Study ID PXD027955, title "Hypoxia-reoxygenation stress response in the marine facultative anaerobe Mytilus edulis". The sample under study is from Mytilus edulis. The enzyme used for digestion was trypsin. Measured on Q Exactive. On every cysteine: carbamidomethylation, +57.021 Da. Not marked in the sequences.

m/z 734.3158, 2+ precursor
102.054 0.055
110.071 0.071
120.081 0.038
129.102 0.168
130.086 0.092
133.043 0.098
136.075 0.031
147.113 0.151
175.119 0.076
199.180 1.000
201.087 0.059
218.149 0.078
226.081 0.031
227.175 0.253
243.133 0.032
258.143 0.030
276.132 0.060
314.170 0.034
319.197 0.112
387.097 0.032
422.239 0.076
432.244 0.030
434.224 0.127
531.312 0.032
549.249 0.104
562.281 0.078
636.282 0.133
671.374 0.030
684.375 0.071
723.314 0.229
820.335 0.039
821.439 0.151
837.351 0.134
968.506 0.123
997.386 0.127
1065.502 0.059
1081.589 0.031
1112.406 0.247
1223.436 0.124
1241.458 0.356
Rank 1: LIEDCNSSDDTAK
Estimated probability: 99%
Elemental formula: C57H94N16O27S
Monoisotopic mass: 1466.6195 Da
Error: -1.7 ppm
Share of listed intensity explained: 76%
Bond coverage: 11 of 12
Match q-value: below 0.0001
Neutral mass: 1466.617 Da
Ions assigned: 147.113 -> y1 +K, 218.149 -> y2 +A, 319.197 -> y3 +T, 434.224 -> y4 +D, 549.249 -> y5 +D, 636.282 -> y6 +S, 723.314 -> y7 +S, 837.351 -> y8 +N, 997.386 -> y9 +C, 1112.406 -> y10 +D, 1241.458 -> y11 +E, 227.175 -> b2 +LI, 129.102 -> y1-H2O, 130.086 -> y1-NH3, 820.335 -> y8-NH3, 1223.436 -> y11-H2O, 199.180 -> a2, 243.133 -> int(IE), 102.054 -> imm. E, 133.043 -> imm. C(cam)